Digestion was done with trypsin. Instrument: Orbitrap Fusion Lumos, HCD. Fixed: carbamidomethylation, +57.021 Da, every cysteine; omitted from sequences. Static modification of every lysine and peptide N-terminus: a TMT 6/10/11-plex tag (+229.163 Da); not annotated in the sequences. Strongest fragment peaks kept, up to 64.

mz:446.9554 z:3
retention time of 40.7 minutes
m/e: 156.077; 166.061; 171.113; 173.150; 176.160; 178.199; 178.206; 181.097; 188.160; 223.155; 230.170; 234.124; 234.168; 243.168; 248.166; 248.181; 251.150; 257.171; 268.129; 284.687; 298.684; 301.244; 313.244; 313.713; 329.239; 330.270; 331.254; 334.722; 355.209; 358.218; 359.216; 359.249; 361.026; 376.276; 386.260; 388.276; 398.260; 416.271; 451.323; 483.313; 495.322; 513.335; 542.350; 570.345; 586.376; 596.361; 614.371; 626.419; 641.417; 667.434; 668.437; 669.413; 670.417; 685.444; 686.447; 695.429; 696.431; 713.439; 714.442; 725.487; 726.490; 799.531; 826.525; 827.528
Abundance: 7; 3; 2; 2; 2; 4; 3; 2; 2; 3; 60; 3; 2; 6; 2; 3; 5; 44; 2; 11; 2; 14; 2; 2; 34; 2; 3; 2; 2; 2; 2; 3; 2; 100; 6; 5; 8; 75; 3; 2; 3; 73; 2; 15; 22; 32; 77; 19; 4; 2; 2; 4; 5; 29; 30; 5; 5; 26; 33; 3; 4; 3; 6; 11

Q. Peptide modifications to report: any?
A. None.

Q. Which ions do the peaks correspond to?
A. {"y1": 376.276, "y2": 513.335, "y2^2": 257.171, "y3": 626.419, "y3^2": 313.713, "y4": 725.487, "b1": 329.239, "b2": 416.271, "b4": 614.371, "b5": 713.439, "b6": 826.525, "y1-17": 359.249, "y2-18": 495.322, "b2-18": 398.260, "b4-18": 596.361, "b5-18": 695.429, "a1": 301.244, "a2": 388.276, "a4": 586.376, "a5": 685.444, "internal LH-28": 223.155, "internal LH": 251.150, "whole tag": 230.170}

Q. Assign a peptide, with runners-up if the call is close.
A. VSPTVLHK
How sure: 0.99

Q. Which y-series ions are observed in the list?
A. y1, y2, y3 and y4.

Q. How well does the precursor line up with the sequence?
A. The error is +0.5 ppm relative to the theoretical m/z of 446.9552.